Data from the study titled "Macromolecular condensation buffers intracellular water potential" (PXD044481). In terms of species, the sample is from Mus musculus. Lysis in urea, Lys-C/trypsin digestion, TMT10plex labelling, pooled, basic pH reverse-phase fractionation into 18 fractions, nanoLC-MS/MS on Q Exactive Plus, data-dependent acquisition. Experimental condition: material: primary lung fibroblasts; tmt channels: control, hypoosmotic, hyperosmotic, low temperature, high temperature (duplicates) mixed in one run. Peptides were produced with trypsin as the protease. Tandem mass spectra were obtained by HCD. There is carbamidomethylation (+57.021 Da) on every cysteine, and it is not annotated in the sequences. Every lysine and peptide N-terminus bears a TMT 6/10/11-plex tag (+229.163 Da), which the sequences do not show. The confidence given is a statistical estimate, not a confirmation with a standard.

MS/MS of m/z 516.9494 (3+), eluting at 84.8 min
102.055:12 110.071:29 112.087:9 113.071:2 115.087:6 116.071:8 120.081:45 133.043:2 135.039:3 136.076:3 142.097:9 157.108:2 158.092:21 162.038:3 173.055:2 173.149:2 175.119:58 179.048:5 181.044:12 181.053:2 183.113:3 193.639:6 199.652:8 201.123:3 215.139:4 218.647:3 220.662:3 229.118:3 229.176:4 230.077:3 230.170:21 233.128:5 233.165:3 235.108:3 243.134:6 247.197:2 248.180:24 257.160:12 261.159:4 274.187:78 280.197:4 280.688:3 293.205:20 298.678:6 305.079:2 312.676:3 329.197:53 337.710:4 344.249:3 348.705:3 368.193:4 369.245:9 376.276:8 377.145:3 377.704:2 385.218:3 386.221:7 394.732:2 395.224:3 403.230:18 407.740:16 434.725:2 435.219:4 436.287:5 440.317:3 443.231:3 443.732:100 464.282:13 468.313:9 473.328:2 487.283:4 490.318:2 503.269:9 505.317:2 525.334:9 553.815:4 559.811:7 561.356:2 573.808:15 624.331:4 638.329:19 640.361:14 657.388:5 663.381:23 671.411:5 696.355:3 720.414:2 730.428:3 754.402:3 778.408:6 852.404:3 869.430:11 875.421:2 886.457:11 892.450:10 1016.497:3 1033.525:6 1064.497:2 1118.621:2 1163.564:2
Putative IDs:
#1 RVGDNDFLEVR (near certain)
Molecular formula: C64[13C]4H110N19[15N]O21
Theoretical neutral mass: 1547.8259 Da
Precursor mass error: +0.3 ppm
Explained intensity: 67%
Source protein: GTP-binding protein 1 (Gtpbp1, O08582)
Order taken from the database: G3-D4
Identified fragments: y1 at 175.12; y2 at 274.19; y3 at 403.23; y5 at 663.38; y6 at 778.41; y7 at 892.45; y9 at 1064.50; y10 at 1163.56; b1++ at 193.64; b4 at 657.39; b4++ at 329.20; b5++ at 386.22; b6 at 886.46; b6++ at 443.73; b7 at 1033.53; b8++ at 573.81; b9++ at 638.33; y1-H2O at 157.11; y1-NH3 at 158.09; y2-NH3 at 257.16; y3-H2O at 385.22; y7-NH3 at 875.42; b2-NH3 at 468.31; b3-NH3 at 525.33; b4-NH3 at 640.36; b5-NH3 at 754.40; b5-NH3++ at 377.70; b6-NH3 at 869.43; b6-H2O++ at 434.73; b6-NH3++ at 435.22; b7-NH3 at 1016.50; int GD at 173.06; int EV-CO at 201.12; int LE-CO at 215.14; int EV at 229.12; int DN at 230.08; int FL-CO at 233.17; int LE at 243.13; int FL at 261.16; int NDF at 377.15; immonium E at 102.06; immonium R-NH3 at 112.09; immonium F at 120.08; intact tag at 230.17